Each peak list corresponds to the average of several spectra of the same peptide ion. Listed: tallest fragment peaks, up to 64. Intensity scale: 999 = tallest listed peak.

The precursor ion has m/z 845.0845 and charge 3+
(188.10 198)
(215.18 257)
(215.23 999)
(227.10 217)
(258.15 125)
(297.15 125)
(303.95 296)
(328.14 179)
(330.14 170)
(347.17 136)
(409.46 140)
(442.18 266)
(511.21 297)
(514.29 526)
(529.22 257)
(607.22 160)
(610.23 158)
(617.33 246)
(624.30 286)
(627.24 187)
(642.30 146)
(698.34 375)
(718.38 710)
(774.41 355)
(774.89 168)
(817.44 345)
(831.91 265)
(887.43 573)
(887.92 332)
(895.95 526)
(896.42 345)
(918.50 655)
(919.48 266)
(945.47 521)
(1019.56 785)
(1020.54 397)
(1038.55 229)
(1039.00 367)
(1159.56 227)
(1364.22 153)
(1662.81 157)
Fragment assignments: a2 188.10; b4 330.14; y6 617.33; b6-NH3 627.24; y7 718.38; y16^2+ 774.41; y8 817.44; y17^2+ 831.91; y18-NH3^2+ 887.43; y18-NH3^2+ isotope 887.92; y18^2+ 895.95; y9 918.50; y19^2+ 945.47; y10 1019.56; y20^2+ 1038.55; y23^2+ 1159.56; y17 1662.81
Leading candidate: NTGGQWVQDGGTANKTTVTSGGLQR
ID confidence: secure
Monoisotopic mass: 2532.2317 Da; Source protein: Antigen 43 (flu, P39180)

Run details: The sample derives from Escherichia coli. Tandem mass spectra were obtained by HCD.